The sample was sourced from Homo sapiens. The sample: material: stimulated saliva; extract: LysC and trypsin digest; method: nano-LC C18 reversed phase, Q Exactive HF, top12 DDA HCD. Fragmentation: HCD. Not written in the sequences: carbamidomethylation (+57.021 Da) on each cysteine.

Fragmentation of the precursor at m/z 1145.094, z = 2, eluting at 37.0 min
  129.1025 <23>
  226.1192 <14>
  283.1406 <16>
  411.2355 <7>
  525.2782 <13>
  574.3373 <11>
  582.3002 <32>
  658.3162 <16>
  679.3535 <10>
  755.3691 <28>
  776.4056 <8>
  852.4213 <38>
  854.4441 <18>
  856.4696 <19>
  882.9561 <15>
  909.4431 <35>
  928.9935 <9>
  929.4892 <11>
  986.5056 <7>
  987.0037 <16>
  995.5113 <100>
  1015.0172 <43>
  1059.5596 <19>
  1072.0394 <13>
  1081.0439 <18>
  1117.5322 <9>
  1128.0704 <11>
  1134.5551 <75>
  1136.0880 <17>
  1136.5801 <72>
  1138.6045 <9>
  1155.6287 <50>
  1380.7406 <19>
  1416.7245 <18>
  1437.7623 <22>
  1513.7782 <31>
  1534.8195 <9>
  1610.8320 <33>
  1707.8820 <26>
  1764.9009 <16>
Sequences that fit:
- GNKPQGPPPPGKPQGPPPQGDNK - 0.99
PTMs: none; Calculated mass: 2288.1662 Da; Explained intensity: 95%; Backbone bonds with an ion: 15 of 22; From protein: Basic salivary proline-rich protein 2 (PRB2, P02812); Species: Homo sapiens; Neutral mass: 2288.173 Da
Explained peaks:
  129.1025 <23> [y(1)-H2O]
  226.1192 <14> [internal-PQ]
  283.1406 <16> [b(3)-NH3]
  411.2355 <7> [internal-KPQG]
  525.2782 <13> [b(5)]
  574.3373 <11> [internal-PPPPGK]
  582.3002 <32> [b(6)]
  658.3162 <16> [y(6)]
  679.3535 <10> [b(7)]
  755.3691 <28> [y(7)]
  776.4056 <8> [b(8)]
  852.4213 <38> [y(8)]
  854.4441 <18> [y(17) 2+]
  856.4696 <19> [n/a]
  882.9561 <15> [y(18) 2+]
  909.4431 <35> [y(9)]
  928.9935 <9> [b(19) 2+]
  929.4892 <11> [b(19) 2+ isotope]
  986.5056 <7> [y(20)-H2O 2+]
  987.0037 <16> [y(20)-NH3 2+]
  995.5113 <100> [y(20) 2+]
  1015.0172 <43> [b(21) 2+]
  1059.5596 <19> [y(21) 2+]
  1072.0394 <13> [b(22) 2+]
  1081.0439 <18> [n/a]
  1117.5322 <9> [y(11)-NH3]
  1128.0704 <11> [n/a]
  1134.5551 <75> [y(11)]
  1136.0880 <17> [p-H2O 2+]
  1136.5801 <72> [p-NH3 2+]
  1138.6045 <9> [b(12)-NH3]
  1155.6287 <50> [b(12)]
  1380.7406 <19> [b(14)]
  1416.7245 <18> [y(14)]
  1437.7623 <22> [b(15)]
  1513.7782 <31> [y(15)]
  1534.8195 <9> [b(16)]
  1610.8320 <33> [y(16)]
  1707.8820 <26> [y(17)]
  1764.9009 <16> [y(18)]